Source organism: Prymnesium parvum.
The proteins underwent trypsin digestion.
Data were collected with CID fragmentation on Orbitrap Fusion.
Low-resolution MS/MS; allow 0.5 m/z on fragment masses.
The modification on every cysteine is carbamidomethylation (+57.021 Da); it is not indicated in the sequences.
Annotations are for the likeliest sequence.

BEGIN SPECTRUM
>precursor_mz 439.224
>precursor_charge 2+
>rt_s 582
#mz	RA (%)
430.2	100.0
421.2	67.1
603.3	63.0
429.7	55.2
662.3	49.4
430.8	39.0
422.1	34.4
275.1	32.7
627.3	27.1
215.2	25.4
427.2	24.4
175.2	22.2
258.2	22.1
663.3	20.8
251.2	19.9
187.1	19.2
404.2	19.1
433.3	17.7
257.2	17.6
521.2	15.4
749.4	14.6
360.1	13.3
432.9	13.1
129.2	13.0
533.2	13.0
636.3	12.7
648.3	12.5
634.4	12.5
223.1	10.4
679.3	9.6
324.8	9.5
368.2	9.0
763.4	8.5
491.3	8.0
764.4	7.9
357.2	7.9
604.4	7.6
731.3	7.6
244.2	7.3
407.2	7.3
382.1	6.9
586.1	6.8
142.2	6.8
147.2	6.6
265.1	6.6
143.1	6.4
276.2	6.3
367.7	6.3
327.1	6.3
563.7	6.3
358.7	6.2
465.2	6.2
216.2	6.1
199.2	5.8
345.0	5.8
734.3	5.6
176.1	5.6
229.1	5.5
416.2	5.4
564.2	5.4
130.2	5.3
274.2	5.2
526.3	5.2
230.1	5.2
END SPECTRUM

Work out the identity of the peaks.
147.2: y1
275.1: y2
521.2: y4
634.4: y5
749.4: y6
244.2: b2
357.2: b3
603.3: b5
257.2: y2-H2O
258.2: y2-NH3
404.2: y3-H2O
586.1: b5-NH3
430.2: precursor-H2O^2
604.4: b5 iso1

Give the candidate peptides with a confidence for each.
QDLVM(ox)QK - confident, 99%

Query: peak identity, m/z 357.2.
That's b3 at m/z 357.2, in other words the first 3 residues (QDL), charge 1+.

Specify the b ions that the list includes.
b2, b3 and b5.

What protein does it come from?
Alpha/beta hydrolase fold-3 domain-containing protein (AB1Y20_002913, A0AB34J9C6), residues 467 to 473.

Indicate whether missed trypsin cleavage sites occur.
Count: 0.